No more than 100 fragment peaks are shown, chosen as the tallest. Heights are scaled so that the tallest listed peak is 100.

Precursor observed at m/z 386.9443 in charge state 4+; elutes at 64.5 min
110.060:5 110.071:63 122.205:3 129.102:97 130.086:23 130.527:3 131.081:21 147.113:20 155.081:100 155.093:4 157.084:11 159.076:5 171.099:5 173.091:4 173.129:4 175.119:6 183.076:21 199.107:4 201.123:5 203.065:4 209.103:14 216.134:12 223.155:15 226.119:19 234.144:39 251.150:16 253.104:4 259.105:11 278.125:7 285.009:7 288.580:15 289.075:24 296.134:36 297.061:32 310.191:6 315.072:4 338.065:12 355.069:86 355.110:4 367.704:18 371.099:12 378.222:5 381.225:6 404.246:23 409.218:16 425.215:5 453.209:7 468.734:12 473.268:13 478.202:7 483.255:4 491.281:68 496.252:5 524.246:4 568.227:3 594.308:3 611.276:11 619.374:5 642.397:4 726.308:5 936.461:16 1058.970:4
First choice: EASAHISDDKSGLSK (0.99)
Modifications: none | Elemental formula: C63H105N19O26 | Theoretical neutral mass: 1543.7478 Da | Precursor error: +0.2 ppm | Intensity explained: 50% | Cleavages seen: 8 of 14 | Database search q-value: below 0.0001 | Observed mass: 1543.748 Da | Order not shown by the fragments: E1-I6, G12-L13
Annotated peaks: 147.113 y1 +K, 234.144 y2 +S, 404.246 y4 +GL, 491.281 y5 +S, 619.374 y6 +K, 310.191 y6^2+, 367.704 y7^2+ +D, 425.215 y8^2+ +D, 936.461 y9 +S, 468.734 y9^2+, 129.102 y1-H2O, 130.086 y1-NH3, 216.134 y2-H2O, 473.268 y5-H2O, 183.076 b2-H2O, 478.202 b5-H2O, 173.091 a2, 278.125 internal-SAH-H2O, 296.134 internal-SAH, 409.218 internal-SAHI, 453.209 internal-HISD, 110.071 immonium H

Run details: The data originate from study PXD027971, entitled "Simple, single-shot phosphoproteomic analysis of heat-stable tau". The study's record names Macaca mulatta and Rattus norvegicus. Sample details: material: dorsolateral prefrontal cortex; time: 15.5 years of age; age group: young; extract: heat-stable fraction, TiO2 phosphopeptide enrichment. Enzyme used for proteolysis: trypsin. These spectra were measured on Q Exactive.